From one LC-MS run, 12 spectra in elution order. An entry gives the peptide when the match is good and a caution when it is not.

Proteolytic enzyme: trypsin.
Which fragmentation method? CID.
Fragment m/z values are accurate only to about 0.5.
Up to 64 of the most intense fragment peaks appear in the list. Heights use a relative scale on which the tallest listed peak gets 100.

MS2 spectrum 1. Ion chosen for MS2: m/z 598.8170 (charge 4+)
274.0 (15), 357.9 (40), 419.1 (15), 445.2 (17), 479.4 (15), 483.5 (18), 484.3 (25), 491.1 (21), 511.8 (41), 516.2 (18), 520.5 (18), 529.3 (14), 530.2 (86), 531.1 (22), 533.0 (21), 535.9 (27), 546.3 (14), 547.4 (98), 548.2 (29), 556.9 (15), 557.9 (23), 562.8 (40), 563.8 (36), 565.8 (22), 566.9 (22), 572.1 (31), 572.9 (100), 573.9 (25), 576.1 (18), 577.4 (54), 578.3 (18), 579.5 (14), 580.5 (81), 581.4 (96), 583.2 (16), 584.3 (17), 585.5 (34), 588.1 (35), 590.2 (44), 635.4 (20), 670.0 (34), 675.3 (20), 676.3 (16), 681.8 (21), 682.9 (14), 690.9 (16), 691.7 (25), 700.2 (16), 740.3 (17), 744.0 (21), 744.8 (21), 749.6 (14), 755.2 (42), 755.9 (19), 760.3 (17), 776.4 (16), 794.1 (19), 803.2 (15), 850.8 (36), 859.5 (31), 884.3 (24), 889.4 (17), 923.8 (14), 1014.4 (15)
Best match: [Carbamidomethyl]-VRGC[Carbamidomethyl]PQEKEQSFTIKPVGFK 0.65
Measured neutral mass: 2391.239 Da
Peaks accounted for: 529.3 y5-H2O; 530.2 b4; 531.1 b4 M+1; 547.4 y5; 548.2 y5 M+1; 562.8 y10++; 635.4 b10++; 675.3 y6; 690.9 y12++; 755.2 b6 or y13++; 859.5 b14++; 884.3 b7; 889.4 y8

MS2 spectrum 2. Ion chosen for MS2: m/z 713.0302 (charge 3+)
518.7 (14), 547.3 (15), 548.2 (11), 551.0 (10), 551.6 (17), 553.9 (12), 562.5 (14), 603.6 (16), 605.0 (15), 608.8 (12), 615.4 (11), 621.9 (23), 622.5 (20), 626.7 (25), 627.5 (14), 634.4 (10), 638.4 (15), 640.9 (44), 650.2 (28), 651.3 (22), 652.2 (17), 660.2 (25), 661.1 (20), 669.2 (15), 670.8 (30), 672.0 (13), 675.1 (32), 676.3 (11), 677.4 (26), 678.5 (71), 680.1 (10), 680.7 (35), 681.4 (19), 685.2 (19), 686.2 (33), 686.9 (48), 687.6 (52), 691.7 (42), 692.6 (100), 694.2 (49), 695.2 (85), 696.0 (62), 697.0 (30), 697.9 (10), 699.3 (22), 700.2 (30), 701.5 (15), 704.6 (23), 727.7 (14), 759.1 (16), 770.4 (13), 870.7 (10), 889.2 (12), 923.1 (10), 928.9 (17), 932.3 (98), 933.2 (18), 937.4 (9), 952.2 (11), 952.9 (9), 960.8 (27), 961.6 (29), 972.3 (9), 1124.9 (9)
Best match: [Carbamidomethyl]-GC[Carbamidomethyl]PQEKEQSFTIKPVGFK 0.25 or GC[Carbamidomethyl]PQEKE[Carbamidomethyl]QSFTIKPVGFK 0.05
The site of the modification is ambiguous.
Measured neutral mass: 2136.069 Da
Peaks accounted for, assuming the first: 518.7 y9++; 547.3 y5; 562.5 y10++; 626.7 y11++; 932.3 y16++

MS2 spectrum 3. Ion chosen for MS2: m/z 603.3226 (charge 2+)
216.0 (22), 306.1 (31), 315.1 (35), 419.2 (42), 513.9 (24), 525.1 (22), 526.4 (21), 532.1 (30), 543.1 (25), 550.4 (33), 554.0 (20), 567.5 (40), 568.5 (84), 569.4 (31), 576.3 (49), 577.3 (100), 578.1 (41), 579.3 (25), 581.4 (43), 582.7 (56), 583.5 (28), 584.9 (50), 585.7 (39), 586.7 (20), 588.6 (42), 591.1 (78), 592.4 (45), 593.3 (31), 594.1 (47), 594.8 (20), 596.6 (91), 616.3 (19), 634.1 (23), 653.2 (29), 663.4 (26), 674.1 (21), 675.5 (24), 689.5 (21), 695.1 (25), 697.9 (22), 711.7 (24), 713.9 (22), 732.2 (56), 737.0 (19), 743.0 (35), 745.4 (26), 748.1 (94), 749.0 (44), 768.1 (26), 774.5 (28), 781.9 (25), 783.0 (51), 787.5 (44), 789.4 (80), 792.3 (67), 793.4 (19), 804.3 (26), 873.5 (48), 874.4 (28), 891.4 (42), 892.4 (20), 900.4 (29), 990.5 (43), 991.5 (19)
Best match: [Carbamidomethyl]-SAVVEMLIMR 0.50
Measured neutral mass: 1204.631 Da
Peaks accounted for: 216.0 b2; 306.1 y2; 315.1 b3; 419.2 y3; 525.1 b5-H2O; 594.1 parent-H2O++; 663.4 y5; 787.5 b7; 792.3 y6; 793.4 y6 M+1; 891.4 y7; 892.4 y7 M+1; 900.4 b8; 990.5 y8; 991.5 y8 M+1

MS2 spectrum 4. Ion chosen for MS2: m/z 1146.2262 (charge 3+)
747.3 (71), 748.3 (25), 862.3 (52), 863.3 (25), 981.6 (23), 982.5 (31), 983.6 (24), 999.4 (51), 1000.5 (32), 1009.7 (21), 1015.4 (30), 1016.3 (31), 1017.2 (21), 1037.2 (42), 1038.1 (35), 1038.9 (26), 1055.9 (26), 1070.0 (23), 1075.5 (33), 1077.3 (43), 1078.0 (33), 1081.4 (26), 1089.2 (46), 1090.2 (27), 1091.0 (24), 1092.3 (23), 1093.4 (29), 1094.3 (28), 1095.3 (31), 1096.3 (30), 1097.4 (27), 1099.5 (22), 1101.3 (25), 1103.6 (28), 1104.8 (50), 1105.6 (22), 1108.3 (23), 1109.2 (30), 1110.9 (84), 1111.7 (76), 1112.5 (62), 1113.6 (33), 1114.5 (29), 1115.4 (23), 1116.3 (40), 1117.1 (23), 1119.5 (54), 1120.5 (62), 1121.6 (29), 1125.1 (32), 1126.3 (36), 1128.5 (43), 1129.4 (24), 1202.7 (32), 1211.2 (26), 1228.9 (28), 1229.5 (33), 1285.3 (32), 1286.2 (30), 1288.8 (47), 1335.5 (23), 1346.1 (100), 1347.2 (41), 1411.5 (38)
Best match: LTGSC[Carbamidomethyl]SYVIFQNKEQDLEVLLHN[Deamidated]GAC[Carbamidomethyl]SPGAK 0.85
Cleavages seen: 6 of 30
Measured neutral mass: 3435.657 Da
Residues whose order the peaks leave open: L1-V8, Q11-L21, G24-K31
Peaks accounted for: 747.3 y8; 748.3 y8 M+1; 862.3 y9; 863.3 y9 M+1; 981.6 b9; 999.4 y10; 1000.5 y10 M+1; 1128.5 b10; 1129.4 b10 M+1; 1228.9 y22++; 1285.3 y23++; 1346.1 b23++

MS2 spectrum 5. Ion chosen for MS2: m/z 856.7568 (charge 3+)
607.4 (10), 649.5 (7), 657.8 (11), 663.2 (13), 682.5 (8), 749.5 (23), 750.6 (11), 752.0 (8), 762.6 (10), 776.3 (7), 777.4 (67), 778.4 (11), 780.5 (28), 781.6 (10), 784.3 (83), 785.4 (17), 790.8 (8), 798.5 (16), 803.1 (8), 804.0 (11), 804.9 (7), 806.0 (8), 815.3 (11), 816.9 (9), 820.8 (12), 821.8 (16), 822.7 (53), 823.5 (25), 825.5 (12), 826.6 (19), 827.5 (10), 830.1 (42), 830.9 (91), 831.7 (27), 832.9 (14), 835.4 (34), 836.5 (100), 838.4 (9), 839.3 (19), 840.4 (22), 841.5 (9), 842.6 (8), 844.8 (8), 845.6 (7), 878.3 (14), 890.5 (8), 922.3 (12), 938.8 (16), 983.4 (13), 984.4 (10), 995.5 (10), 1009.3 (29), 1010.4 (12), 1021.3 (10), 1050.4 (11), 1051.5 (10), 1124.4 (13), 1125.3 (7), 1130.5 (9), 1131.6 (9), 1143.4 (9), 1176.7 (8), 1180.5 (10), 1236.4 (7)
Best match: [Carbamidomethyl]-LLEDRVAEFTTNLMEEEEKSK 0.25
Measured neutral mass: 2567.249 Da
Peaks accounted for: 749.5 y6; 750.6 y6 M+1; 780.5 b13++; 784.3 y13-H2O++; 878.3 y7; 983.4 b8; 984.4 b8 M+1; 1009.3 y8; 1010.4 y8 M+1; 1130.5 b9; 1236.4 y10

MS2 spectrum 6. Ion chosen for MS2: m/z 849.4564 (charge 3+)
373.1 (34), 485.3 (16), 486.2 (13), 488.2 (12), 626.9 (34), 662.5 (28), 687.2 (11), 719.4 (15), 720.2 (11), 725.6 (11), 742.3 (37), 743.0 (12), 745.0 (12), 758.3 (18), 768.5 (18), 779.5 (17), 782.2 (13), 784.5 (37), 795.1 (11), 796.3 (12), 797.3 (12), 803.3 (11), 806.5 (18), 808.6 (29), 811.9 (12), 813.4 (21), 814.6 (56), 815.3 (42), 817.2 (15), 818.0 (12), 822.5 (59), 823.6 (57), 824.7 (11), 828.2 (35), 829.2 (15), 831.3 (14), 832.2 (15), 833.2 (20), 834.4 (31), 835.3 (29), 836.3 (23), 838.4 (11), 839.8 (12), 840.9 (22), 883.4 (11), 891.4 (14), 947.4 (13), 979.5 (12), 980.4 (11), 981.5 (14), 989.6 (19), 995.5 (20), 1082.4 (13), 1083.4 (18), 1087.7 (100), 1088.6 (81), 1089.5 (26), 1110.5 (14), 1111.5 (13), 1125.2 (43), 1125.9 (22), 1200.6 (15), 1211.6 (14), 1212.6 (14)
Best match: [Carbamidomethyl]-SIRLPETIDLGALYLSMKDPEK 0.20 or SIRLPETID[Carbamidomethyl]LGALYLSMKDPEK 0.15
The site of the modification is ambiguous.
Measured neutral mass: 2545.347 Da
Peaks accounted for, assuming the first: 373.1 y3; 488.2 y4; 626.9 b11++; 662.5 b12++; 834.4 y7; 947.4 y8; 1087.7 b19++; 1110.5 y9; 1200.6 b21++

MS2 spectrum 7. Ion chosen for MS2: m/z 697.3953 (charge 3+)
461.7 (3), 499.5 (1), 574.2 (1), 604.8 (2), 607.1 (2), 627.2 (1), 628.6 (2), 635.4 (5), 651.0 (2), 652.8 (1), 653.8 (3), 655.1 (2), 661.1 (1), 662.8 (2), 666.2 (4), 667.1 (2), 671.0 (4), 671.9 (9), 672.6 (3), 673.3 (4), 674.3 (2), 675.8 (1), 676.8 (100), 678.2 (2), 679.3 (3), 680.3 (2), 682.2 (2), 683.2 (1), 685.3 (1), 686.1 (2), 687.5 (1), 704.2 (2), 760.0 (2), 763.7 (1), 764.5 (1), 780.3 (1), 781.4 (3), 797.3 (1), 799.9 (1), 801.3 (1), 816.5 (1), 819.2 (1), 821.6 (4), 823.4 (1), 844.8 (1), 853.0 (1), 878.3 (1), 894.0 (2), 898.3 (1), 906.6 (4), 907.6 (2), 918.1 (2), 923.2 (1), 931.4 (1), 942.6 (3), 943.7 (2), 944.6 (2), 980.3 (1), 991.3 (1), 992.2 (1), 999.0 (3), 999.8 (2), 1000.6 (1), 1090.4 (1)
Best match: unidentified
Measured neutral mass: 2089.164 Da

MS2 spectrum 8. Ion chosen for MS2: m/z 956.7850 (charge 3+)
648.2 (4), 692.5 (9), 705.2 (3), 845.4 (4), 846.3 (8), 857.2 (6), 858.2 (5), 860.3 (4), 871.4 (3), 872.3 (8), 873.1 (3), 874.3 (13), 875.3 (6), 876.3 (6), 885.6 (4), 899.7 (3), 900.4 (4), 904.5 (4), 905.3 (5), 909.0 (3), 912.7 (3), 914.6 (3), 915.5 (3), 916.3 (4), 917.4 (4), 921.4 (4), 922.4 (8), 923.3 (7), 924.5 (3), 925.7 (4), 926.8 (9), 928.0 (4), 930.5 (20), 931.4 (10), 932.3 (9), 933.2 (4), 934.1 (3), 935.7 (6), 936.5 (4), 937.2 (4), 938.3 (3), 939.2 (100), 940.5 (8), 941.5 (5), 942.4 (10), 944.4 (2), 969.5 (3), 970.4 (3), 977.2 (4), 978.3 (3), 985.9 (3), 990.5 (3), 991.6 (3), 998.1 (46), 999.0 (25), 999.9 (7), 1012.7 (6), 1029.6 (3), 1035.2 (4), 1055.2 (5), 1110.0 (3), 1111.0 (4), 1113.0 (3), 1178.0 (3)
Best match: [Carbamidomethyl]-SSEMNVLIPTEGGDFNEFPVPEQFK 0.20 or SSEMNVLIPTEGGDFNE[Carbamidomethyl]FPVPEQFK 0.05
The site of the modification is ambiguous.
Measured neutral mass: 2867.333 Da
Peaks accounted for, assuming the first: 705.2 b6; 930.5 b17-H2O++; 939.2 b17++; 991.6 y8

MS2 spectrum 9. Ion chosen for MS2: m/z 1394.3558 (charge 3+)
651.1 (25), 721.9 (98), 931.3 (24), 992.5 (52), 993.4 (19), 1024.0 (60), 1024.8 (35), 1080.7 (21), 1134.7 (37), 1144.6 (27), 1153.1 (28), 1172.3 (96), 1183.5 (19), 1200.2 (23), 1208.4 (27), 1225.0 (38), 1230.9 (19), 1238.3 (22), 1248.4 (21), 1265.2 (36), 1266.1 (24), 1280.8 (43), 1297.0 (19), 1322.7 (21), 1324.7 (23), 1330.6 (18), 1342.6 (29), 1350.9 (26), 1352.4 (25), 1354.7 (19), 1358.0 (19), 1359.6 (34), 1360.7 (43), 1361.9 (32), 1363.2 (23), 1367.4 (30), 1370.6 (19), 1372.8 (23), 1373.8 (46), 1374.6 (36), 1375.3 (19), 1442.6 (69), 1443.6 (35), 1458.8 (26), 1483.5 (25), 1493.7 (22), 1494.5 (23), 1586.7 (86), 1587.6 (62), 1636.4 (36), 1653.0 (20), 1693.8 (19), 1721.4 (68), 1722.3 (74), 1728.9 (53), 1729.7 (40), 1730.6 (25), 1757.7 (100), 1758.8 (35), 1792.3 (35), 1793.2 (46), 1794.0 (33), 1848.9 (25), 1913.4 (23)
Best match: QNLLQAAGNVGQ[Deamidated]ASGELLQQIGESDTDPHFQDVLM[Oxidation]QLAK 0.25 or QNLLQ[Deamidated]AAGNVGQASGELLQQIGESDTDPHFQDVLM[Oxidation]QLAK 0.15 or QN[Deamidated]LLQAAGNVGQASGELLQQIGESDTDPHFQDVLM[Oxidation]QLAK 0.15 or QNLLQAAGN[Deamidated]VGQASGELLQQIGESDTDPHFQDVLM[Oxidation]QLAK 0.10
The site of the modification is ambiguous.
Measured neutral mass: 4180.046 Da
Peaks accounted for, assuming the first: 721.9 y12++; 1024.0 y18++; 1080.7 y19++; 1144.6 y20++; 1172.3 y33+++; 1208.4 y10 or y21++; 1238.3 y35+++; 1265.2 y22++; 1370.6 b27++; 1442.6 y12; 1443.6 y12 M+1; 1493.7 y27++; 1586.7 y29++; 1636.4 y30++; 1653.0 b17; 1693.8 y31++; 1757.7 y33++; 1793.2 y34++; 1913.4 y36++

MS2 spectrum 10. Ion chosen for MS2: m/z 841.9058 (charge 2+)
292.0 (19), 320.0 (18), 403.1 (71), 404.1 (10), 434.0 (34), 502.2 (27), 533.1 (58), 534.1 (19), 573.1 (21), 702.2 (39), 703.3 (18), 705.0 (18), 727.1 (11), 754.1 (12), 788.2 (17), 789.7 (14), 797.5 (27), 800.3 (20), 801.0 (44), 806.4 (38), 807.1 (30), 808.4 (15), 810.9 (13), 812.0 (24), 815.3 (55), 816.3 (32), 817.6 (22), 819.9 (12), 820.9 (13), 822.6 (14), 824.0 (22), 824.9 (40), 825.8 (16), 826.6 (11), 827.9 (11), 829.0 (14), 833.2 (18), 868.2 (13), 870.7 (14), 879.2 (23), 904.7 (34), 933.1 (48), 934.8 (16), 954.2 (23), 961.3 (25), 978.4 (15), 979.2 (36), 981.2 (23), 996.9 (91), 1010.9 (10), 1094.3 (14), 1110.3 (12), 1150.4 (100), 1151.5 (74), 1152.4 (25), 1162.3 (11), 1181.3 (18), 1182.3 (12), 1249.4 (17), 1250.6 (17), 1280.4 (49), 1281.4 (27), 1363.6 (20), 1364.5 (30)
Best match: [Carbamidomethyl]-DFNVGDYIEAVLDR 0.75
Measured neutral mass: 1681.797 Da
Peaks accounted for: 292.0 a2; 320.0 b2; 403.1 y3; 404.1 y3 M+1; 434.0 b3; 502.2 y4; 533.1 b4; 534.1 b4 M+1; 573.1 b5-NH3; 702.2 y6; 703.3 y6 M+1; 705.0 b6; 815.3 y7; 816.3 y7 M+1; 868.2 b7; 978.4 y8; 981.2 b8; 1110.3 b9; 1150.4 y10; 1151.5 y10 M+1; 1181.3 b10; 1182.3 b10 M+1; 1249.4 y11; 1280.4 b11; 1281.4 b11 M+1; 1363.6 y12

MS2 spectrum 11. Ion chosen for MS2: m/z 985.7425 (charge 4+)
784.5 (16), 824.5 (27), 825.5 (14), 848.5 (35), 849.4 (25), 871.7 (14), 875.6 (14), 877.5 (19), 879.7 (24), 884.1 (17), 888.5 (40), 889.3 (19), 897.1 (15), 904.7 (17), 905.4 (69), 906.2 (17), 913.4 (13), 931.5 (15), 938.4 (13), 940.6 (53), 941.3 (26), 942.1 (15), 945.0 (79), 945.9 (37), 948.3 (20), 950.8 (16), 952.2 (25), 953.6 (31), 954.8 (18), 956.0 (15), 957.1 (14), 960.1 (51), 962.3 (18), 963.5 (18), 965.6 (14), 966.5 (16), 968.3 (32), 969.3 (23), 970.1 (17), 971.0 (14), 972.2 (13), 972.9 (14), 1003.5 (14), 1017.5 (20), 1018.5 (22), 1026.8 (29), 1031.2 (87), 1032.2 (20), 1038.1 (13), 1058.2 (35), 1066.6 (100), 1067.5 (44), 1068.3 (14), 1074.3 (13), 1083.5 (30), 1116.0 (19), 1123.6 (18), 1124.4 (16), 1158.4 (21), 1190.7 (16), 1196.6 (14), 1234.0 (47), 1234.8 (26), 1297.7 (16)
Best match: IQLLEEELDRAQEQLATALQNLE[Carbamidomethyl]EAEKAADESER 0.10 or IQLLEEELDRAQEQLATALQNLEE[Carbamidomethyl]AEKAADESER 0.05 or IQLLEEELDRAQEQLATALQNLEEAE[Carbamidomethyl]KAADESER 0.05
The site of the modification is ambiguous.
Measured neutral mass: 3938.941 Da
Peaks accounted for, assuming the first: 784.5 b13++; 848.5 b14++; 905.4 y8; 906.2 y8 M+1; 940.6 b16++; 945.0 y16++; 968.3 b8; 969.3 b8 M+1; 1031.2 y18++; 1066.6 y19++; 1083.5 b9

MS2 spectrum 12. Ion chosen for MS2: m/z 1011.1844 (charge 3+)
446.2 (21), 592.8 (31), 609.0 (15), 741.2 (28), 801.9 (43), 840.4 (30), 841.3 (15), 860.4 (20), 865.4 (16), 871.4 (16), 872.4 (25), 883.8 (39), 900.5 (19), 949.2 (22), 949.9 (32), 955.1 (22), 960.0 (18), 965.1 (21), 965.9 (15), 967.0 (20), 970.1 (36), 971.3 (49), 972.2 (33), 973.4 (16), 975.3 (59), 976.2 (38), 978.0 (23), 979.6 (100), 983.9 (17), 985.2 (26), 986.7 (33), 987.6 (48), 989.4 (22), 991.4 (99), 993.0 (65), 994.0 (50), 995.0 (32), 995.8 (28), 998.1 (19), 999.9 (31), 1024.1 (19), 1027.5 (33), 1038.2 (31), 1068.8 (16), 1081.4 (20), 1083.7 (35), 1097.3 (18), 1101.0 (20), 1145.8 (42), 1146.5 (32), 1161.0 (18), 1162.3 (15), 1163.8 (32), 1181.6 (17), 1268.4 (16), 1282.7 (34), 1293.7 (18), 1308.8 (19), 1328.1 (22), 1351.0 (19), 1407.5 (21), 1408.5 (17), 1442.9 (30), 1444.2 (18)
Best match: ALPGDSSLPTDVQ[Deamidated]LVTQQVIQC[Carbamidomethyl]AYDIAK 0.30 or ALPGDSSLPTDVQLVTQ[Deamidated]QVIQC[Carbamidomethyl]AYDIAK 0.05
The site of the modification is ambiguous.
Measured neutral mass: 3030.531 Da
Peaks accounted for, assuming the first: 446.2 y4; 741.2 b8; 840.4 y7; 841.3 y7 M+1; 967.0 b19-H2O++; 989.4 y17++; 1081.4 y9; 1282.7 b13; 1293.7 b24++; 1308.8 y11; 1351.0 b25++